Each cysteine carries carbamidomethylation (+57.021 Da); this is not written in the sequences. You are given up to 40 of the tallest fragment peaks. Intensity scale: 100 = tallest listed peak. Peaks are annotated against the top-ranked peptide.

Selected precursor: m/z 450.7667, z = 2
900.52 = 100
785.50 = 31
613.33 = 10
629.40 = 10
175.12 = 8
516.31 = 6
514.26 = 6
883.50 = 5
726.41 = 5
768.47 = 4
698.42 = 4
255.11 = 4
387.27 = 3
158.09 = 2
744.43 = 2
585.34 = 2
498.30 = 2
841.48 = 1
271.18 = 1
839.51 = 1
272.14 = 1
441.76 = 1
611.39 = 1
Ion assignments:
175.12  y1 +R
387.27  y3 +VI
516.31  y4 +E
629.40  y5 +I
785.50  y6 +R
272.14  b2 +DR
514.26  b4 +IE
613.33  b5 +V
726.41  b6 +I
158.09  y1-NH3
271.18  y2-NH3
498.30  y4-H2O
611.39  y5-H2O
768.47  y6-NH3
255.11  b2-NH3
585.34  a5
698.42  a6
441.76  p-H2O++
900.52  p
Sequence: DRIEVIR (0.99)
Molecular formula: C38H69N13O12 | Calculated monoisotopic mass: 899.5189 Da | Bond coverage: 6 of 6 | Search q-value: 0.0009 | Peptide ends: one end was not made by the enzyme

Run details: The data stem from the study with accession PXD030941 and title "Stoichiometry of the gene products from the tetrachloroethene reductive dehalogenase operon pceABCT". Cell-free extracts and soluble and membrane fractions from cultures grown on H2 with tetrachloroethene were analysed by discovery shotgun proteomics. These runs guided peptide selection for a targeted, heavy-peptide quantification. Protease: trypsin. Mass spectrometer: Orbitrap Exploris 480.